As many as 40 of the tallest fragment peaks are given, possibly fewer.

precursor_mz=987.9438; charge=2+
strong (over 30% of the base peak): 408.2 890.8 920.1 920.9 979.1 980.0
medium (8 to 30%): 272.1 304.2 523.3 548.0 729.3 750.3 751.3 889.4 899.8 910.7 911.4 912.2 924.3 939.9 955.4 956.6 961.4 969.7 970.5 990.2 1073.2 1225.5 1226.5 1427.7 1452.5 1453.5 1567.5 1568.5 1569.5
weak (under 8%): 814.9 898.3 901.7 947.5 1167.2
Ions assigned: nothing assigned
ID: unassigned

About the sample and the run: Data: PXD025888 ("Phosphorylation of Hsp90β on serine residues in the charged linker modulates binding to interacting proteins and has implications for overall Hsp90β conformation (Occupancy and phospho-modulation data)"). The sample was prepared from Homo sapiens. Spectra from Orbitrap Fusion. Fragment tolerance: 0.5 m/z.